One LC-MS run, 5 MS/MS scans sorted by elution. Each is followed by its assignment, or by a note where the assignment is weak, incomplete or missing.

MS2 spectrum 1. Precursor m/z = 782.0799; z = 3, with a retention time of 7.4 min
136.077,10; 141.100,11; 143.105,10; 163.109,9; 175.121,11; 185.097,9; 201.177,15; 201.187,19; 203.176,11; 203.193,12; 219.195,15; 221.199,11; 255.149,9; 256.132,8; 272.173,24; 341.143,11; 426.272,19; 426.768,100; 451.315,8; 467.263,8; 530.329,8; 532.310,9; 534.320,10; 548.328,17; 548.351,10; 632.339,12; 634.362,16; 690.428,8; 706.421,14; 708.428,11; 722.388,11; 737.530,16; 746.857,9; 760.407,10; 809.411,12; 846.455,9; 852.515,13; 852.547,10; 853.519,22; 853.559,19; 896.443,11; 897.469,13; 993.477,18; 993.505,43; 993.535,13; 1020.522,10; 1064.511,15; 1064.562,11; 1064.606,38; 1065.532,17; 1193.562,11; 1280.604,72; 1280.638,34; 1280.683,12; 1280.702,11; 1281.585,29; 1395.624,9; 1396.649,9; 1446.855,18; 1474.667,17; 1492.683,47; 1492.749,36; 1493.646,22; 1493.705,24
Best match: (+304.21)-K(+304.21)DPN(+0.98)SEAPSSSTYVPR, probability 0.98
Formula: C87[13C]14H162N26[15N]2O35
Explained intensity: 45%
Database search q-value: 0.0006
Peak identities:
136.077,10 [immonium Y]; 141.100,11 [unassigned]; 143.105,10 [unassigned]; 163.109,9 [unassigned]; 175.121,11 [y1]; 185.097,9 [unassigned]; 201.177,15 [unassigned]; 201.187,19 [unassigned]; 203.176,11 [unassigned]; 203.193,12 [unassigned]; 219.195,15 [unassigned]; 221.199,11 [unassigned]; 255.149,9 [y2-NH3]; 256.132,8 [unassigned]; 272.173,24 [y2]; 341.143,11 [unassigned]; 426.272,19 [unassigned]; 426.768,100 [b2 2+]; 451.315,8 [unassigned]; 467.263,8 [unassigned]; 530.329,8 [unassigned]; 532.310,9 [unassigned]; 534.320,10 [unassigned]; 548.328,17 [unassigned]; 548.351,10 [unassigned]; 632.339,12 [b6-NH3 2+]; 634.362,16 [unassigned]; 690.428,8 [unassigned]; 706.421,14 [unassigned]; 708.428,11 [unassigned]; 722.388,11 [y6]; 737.530,16 [unassigned]; 746.857,9 [y14 2+]; 760.407,10 [unassigned]; 809.411,12 [y7]; 846.455,9 [b11-H2O 2+]; 852.515,13 [unassigned]; 852.547,10 [b2]; 853.519,22 [unassigned]; 853.559,19 [unassigned]; 896.443,11 [y8]; 897.469,13 [b12-NH3 2+]; 993.477,18 [unassigned]; 993.505,43 [y9]; 993.535,13 [unassigned]; 1020.522,10 [unassigned]; 1064.511,15 [y10]; 1064.562,11 [unassigned]; 1064.606,38 [b4]; 1065.532,17 [unassigned]; 1193.562,11 [y11]; 1280.604,72 [y12]; 1280.638,34 [unassigned]; 1280.683,12 [unassigned]; 1280.702,11 [b6]; 1281.585,29 [unassigned]; 1395.624,9 [y13]; 1396.649,9 [unassigned]; 1446.855,18 [unassigned]; 1474.667,17 [y14-H2O]; 1492.683,47 [y14]; 1492.749,36 [unassigned]; 1493.646,22 [unassigned]; 1493.705,24 [unassigned]

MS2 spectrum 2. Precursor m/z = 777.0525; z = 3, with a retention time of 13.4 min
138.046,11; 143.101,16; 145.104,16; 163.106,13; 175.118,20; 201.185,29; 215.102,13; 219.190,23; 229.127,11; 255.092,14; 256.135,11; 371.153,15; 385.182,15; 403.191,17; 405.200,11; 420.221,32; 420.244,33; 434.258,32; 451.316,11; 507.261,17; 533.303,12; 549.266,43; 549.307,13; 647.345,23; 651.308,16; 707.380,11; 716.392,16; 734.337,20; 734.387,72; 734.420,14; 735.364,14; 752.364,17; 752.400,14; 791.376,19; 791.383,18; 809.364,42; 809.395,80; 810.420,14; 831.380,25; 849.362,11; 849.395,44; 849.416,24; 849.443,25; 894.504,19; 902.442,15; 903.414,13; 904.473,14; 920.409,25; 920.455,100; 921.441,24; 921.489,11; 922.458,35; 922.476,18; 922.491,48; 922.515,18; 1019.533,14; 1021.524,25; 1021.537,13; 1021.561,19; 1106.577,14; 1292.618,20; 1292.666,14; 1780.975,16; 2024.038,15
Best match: (+304.21)-DSSGTGLVDSSVAN(+0.98)SNISSAR, probability 0.85 or (+304.21)-DSSGTGLVDSSVANSN(+0.98)ISSAR, probability 0.10
Too few site-determining ions to place the modification firmly.
Formula: C86[13C]7H157N28[15N]O40
Explained intensity: 41%
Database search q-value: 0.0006
From protein: Eukaryotic translation initiation factor 4G (Ahy_A06g029973, A0A445CUT3)
Peak identities (top candidate):
138.046,11 [unassigned]; 143.101,16 [unassigned]; 145.104,16 [unassigned]; 163.106,13 [unassigned]; 175.118,20 [y1]; 201.185,29 [unassigned]; 215.102,13 [VD internal]; 219.190,23 [unassigned]; 229.127,11 [y2-NH3]; 255.092,14 [unassigned]; 256.135,11 [unassigned]; 371.153,15 [unassigned]; 385.182,15 [unassigned]; 403.191,17 [y4-NH3]; 405.200,11 [unassigned]; 420.221,32 [y4]; 420.244,33 [b1]; 434.258,32 [unassigned]; 451.316,11 [unassigned]; 507.261,17 [unassigned]; 533.303,12 [y5]; 549.266,43 [unassigned]; 549.307,13 [unassigned]; 647.345,23 [y6]; 651.308,16 [unassigned]; 707.380,11 [unassigned]; 716.392,16 [unassigned]; 734.337,20 [unassigned]; 734.387,72 [y7]; 734.420,14 [unassigned]; 735.364,14 [unassigned]; 752.364,17 [b5]; 752.400,14 [unassigned]; 791.376,19 [unassigned]; 791.383,18 [b6-H2O]; 809.364,42 [unassigned]; 809.395,80 [b6]; 810.420,14 [unassigned]; 831.380,25 [y8-H2O]; 849.362,11 [unassigned]; 849.395,44 [unassigned]; 849.416,24 [y8]; 849.443,25 [unassigned]; 894.504,19 [unassigned]; 902.442,15 [y9-H2O]; 903.414,13 [y9-NH3]; 904.473,14 [b7-H2O]; 920.409,25 [unassigned]; 920.455,100 [y9]; 921.441,24 [unassigned]; 921.489,11 [unassigned]; 922.458,35 [unassigned]; 922.476,18 [b7]; 922.491,48 [unassigned]; 922.515,18 [unassigned]; 1019.533,14 [unassigned]; 1021.524,25 [unassigned]; 1021.537,13 [b8]; 1021.561,19 [unassigned]; 1106.577,14 [unassigned]; 1292.618,20 [b11-H2O]; 1292.666,14 [unassigned]; 1780.975,16 [unassigned]; 2024.038,15 [unassigned]

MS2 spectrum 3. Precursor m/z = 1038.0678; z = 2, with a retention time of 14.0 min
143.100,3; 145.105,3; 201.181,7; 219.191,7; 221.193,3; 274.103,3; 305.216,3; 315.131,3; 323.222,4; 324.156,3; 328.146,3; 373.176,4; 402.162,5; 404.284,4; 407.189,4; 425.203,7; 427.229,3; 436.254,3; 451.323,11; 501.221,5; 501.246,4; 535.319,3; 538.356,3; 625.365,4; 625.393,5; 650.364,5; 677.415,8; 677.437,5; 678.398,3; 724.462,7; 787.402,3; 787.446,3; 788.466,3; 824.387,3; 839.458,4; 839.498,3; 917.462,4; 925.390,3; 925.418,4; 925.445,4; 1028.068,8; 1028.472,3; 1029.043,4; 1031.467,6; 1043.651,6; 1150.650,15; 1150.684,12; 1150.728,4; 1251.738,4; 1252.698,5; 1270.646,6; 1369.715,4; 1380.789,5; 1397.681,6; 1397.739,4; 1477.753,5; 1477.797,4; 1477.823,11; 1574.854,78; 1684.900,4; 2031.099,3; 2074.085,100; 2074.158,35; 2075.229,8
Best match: (+304.21)-MVDHEDGPLVPEK(+304.21) isolated at M+1, probability 0.40
Peak identities:
143.100,3 [unassigned]; 145.105,3 [unassigned]; 201.181,7 [unassigned]; 219.191,7 [unassigned]; 221.193,3 [unassigned]; 274.103,3 [unassigned]; 305.216,3 [unassigned]; 315.131,3 [unassigned]; 323.222,4 [unassigned]; 324.156,3 [unassigned]; 328.146,3 [unassigned]; 373.176,4 [unassigned]; 402.162,5 [unassigned]; 404.284,4 [unassigned]; 407.189,4 [unassigned]; 425.203,7 [unassigned]; 427.229,3 [unassigned]; 436.254,3 [b1]; 451.323,11 [y1]; 501.221,5 [unassigned]; 501.246,4 [unassigned]; 535.319,3 [b2]; 538.356,3 [unassigned]; 625.365,4 [unassigned]; 625.393,5 [unassigned]; 650.364,5 [unassigned]; 677.415,8 [y3]; 677.437,5 [unassigned]; 678.398,3 [unassigned]; 724.462,7 [unassigned]; 787.402,3 [b4]; 787.446,3 [unassigned]; 788.466,3 [unassigned]; 824.387,3 [unassigned]; 839.458,4 [unassigned]; 839.498,3 [unassigned]; 917.462,4 [unassigned]; 925.390,3 [unassigned]; 925.418,4 [unassigned]; 925.445,4 [unassigned]; 1028.068,8 [unassigned]; 1028.472,3 [unassigned]; 1029.043,4 [precursor-NH3 2+]; 1031.467,6 [b6]; 1043.651,6 [y7]; 1150.650,15 [unassigned]; 1150.684,12 [unassigned]; 1150.728,4 [unassigned]; 1251.738,4 [unassigned]; 1252.698,5 [unassigned]; 1270.646,6 [unassigned]; 1369.715,4 [a10]; 1380.789,5 [unassigned]; 1397.681,6 [b10]; 1397.739,4 [unassigned]; 1477.753,5 [unassigned]; 1477.797,4 [unassigned]; 1477.823,11 [unassigned]; 1574.854,78 [unassigned]; 1684.900,4 [unassigned]; 2031.099,3 [unassigned]; 2074.085,100 [unassigned]; 2074.158,35 [unassigned]; 2075.229,8 [unassigned]

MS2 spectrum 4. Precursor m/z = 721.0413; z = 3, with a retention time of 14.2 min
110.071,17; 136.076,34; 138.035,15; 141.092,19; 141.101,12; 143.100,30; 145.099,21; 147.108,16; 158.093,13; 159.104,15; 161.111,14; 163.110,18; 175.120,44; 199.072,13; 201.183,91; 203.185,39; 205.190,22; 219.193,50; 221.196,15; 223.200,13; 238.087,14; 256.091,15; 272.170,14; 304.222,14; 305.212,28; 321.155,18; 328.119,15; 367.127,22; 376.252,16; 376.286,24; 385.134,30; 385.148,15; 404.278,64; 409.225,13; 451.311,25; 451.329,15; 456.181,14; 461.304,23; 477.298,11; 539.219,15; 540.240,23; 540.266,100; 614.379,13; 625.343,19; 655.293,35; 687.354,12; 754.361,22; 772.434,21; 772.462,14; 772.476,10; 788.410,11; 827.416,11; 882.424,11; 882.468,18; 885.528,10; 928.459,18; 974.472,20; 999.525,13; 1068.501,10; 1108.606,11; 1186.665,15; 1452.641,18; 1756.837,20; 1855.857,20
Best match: (+304.21)-VGPDDADK(+304.21)VDMAYR isolated at M+1, probability 0.99
Formula: C79[13C]14H150N24[15N]2O30S
Explained intensity: 35%
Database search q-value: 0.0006
Peak identities:
110.071,17 [unassigned]; 136.076,34 [immonium Y]; 138.035,15 [unassigned]; 141.092,19 [unassigned]; 141.101,12 [unassigned]; 143.100,30 [unassigned]; 145.099,21 [unassigned]; 147.108,16 [unassigned]; 158.093,13 [y1-NH3]; 159.104,15 [unassigned]; 161.111,14 [unassigned]; 163.110,18 [unassigned]; 175.120,44 [y1]; 199.072,13 [unassigned]; 201.183,91 [unassigned]; 203.185,39 [unassigned]; 205.190,22 [unassigned]; 219.193,50 [unassigned]; 221.196,15 [unassigned]; 223.200,13 [unassigned]; 238.087,14 [unassigned]; 256.091,15 [unassigned]; 272.170,14 [unassigned]; 304.222,14 [unassigned]; 305.212,28 [whole tag]; 321.155,18 [y2-NH3]; 328.119,15 [unassigned]; 367.127,22 [unassigned]; 376.252,16 [unassigned]; 376.286,24 [a1]; 385.134,30 [unassigned]; 385.148,15 [unassigned]; 404.278,64 [b1]; 409.225,13 [y3]; 451.311,25 [unassigned]; 451.329,15 [unassigned]; 456.181,14 [unassigned]; 461.304,23 [b2]; 477.298,11 [unassigned]; 539.219,15 [unassigned]; 540.240,23 [unassigned]; 540.266,100 [y4]; 614.379,13 [unassigned]; 625.343,19 [unassigned]; 655.293,35 [y5]; 687.354,12 [unassigned]; 754.361,22 [y6]; 772.434,21 [unassigned]; 772.462,14 [unassigned]; 772.476,10 [unassigned]; 788.410,11 [b5]; 827.416,11 [unassigned]; 882.424,11 [unassigned]; 882.468,18 [unassigned]; 885.528,10 [unassigned]; 928.459,18 [unassigned]; 974.472,20 [b7]; 999.525,13 [unassigned]; 1068.501,10 [unassigned]; 1108.606,11 [unassigned]; 1186.665,15 [y7]; 1452.641,18 [unassigned]; 1756.837,20 [y13]; 1855.857,20 [unassigned]

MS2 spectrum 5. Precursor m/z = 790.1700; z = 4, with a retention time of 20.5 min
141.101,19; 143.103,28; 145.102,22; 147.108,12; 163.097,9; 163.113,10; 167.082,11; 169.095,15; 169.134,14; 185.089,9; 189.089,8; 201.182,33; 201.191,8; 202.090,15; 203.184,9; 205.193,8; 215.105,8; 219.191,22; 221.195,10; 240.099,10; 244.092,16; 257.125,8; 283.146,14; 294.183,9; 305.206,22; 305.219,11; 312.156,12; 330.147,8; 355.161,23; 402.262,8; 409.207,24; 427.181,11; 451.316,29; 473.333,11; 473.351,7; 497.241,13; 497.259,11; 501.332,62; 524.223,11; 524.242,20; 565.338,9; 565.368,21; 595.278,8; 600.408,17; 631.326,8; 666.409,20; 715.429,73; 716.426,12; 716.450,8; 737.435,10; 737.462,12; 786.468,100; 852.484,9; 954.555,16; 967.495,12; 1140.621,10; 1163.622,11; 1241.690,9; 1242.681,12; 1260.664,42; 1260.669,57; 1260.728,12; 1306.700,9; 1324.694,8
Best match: (+304.21)-PVVDAPAADTTADQQLPPVDDATNK(+304.21), probability 0.99
Formula: C122[13C]14H221N35[15N]2O48
Explained intensity: 59%
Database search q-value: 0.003
Peak identities:
141.101,19 [AP-CO internal]; 143.103,28 [unassigned]; 145.102,22 [unassigned]; 147.108,12 [unassigned]; 163.097,9 [unassigned]; 163.113,10 [unassigned]; 167.082,11 [unassigned]; 169.095,15 [AP internal]; 169.134,14 [unassigned]; 185.089,9 [unassigned]; 189.089,8 [unassigned]; 201.182,33 [unassigned]; 201.191,8 [unassigned]; 202.090,15 [unassigned]; 203.184,9 [unassigned]; 205.193,8 [unassigned]; 215.105,8 [VD internal]; 219.191,22 [unassigned]; 221.195,10 [unassigned]; 240.099,10 [unassigned]; 244.092,16 [DQ internal]; 257.125,8 [QQ internal]; 283.146,14 [unassigned]; 294.183,9 [PPV internal]; 305.206,22 [unassigned]; 305.219,11 [unassigned]; 312.156,12 [PVD internal]; 330.147,8 [unassigned]; 355.161,23 [DAPA internal]; 402.262,8 [b1]; 409.207,24 [PPVD internal]; 427.181,11 [PVDD internal]; 451.316,29 [y1]; 473.333,11 [a2]; 473.351,7 [unassigned]; 497.241,13 [unassigned]; 497.259,11 [unassigned]; 501.332,62 [b2]; 524.223,11 [unassigned]; 524.242,20 [unassigned]; 565.338,9 [unassigned]; 565.368,21 [y2]; 595.278,8 [unassigned]; 600.408,17 [b3]; 631.326,8 [unassigned]; 666.409,20 [y3]; 715.429,73 [b4]; 716.426,12 [b4 iso1]; 716.450,8 [unassigned]; 737.435,10 [y4]; 737.462,12 [unassigned]; 786.468,100 [b5]; 852.484,9 [y5]; 954.555,16 [b7]; 967.495,12 [y6]; 1140.621,10 [b9]; 1163.622,11 [y8]; 1241.690,9 [b10]; 1242.681,12 [y9-H2O]; 1260.664,42 [unassigned]; 1260.669,57 [y9]; 1260.728,12 [unassigned]; 1306.700,9 [unassigned]; 1324.694,8 [b11-H2O]

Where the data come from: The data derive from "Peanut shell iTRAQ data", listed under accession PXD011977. Sample: Arachis hypogaea. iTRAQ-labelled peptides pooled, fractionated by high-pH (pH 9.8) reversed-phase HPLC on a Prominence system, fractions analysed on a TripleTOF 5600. The sample: run type: fraction series; material: shell; extract: high-pH reversed-phase peptide fraction; itraq channels: mixed treatment conditions. Enzymatic digestion was performed using trypsin. Spectra were acquired on TripleTOF 5600.